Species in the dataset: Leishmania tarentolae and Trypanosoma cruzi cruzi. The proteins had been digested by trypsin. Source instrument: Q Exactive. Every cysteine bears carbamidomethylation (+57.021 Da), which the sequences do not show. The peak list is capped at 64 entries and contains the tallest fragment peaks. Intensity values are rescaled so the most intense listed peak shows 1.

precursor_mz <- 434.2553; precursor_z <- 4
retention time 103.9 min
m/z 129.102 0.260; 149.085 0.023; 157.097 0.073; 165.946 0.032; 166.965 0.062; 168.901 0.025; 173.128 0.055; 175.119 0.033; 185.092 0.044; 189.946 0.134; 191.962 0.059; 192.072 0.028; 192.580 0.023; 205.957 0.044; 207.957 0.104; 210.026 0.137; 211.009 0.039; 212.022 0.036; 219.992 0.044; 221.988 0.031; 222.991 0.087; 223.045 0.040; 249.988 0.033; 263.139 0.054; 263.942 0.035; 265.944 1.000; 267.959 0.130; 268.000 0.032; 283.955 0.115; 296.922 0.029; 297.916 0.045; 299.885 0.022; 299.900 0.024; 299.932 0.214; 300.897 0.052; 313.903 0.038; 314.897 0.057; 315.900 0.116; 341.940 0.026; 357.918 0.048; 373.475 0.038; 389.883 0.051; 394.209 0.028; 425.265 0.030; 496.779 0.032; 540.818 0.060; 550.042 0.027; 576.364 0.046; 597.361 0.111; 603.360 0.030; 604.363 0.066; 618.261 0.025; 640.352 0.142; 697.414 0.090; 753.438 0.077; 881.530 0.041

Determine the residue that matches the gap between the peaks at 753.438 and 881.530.
Delta = 128.092; match: lysine (K) (residue mass 128.095).

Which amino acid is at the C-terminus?
Residue: arginine (R).

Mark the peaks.
175.119 y1; 425.265 y3; 640.352 y5; 753.438 y6; 881.530 y7; 540.818 y9^2; 597.361 y10^2; 697.414 y12^2; 373.475 y13^4; 157.097 b2; 496.779 y8-17^2; 129.102 a2

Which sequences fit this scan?
GVSPSLLAQKISQLHR (confidence 0.99)